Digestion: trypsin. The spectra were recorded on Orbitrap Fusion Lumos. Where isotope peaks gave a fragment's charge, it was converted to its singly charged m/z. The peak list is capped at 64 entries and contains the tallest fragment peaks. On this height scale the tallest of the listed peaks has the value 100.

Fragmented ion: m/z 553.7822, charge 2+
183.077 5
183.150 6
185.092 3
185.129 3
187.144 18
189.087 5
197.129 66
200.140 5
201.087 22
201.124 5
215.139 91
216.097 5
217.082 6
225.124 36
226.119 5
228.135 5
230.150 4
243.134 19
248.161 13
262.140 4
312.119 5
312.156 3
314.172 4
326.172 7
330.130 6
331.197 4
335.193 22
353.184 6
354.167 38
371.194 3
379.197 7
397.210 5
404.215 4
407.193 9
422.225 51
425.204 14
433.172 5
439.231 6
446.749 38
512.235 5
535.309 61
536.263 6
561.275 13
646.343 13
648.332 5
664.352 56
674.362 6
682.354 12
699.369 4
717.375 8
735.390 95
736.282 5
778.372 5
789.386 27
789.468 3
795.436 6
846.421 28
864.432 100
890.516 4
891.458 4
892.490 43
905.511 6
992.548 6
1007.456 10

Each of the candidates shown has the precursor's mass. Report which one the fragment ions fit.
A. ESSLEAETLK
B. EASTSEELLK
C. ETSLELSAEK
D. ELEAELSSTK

Option D: ELEAELSSTK. b and y ions with a match: 1 for A, 1 for B, 0 for C and 8 for D.

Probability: 99%
Ion assignments: 248.161 y2; 335.193 y3; 422.225 y4; 535.309 y5; 664.352 y6; 735.390 y7; 864.432 y8; 243.134 b2; 230.150 y2-H2O; 404.215 y4-H2O; 646.343 y6-H2O; 717.375 y7-H2O; 846.421 y8-H2O; 225.124 b2-H2O; 354.167 b3-H2O; 425.204 b4-H2O; 215.139 a2; 183.077 int EA-H2O; 189.087 int ST; 201.087 int EA; 201.124 int LS; 312.119 int EAE-H2O; 314.172 int LEA; 330.130 int EAE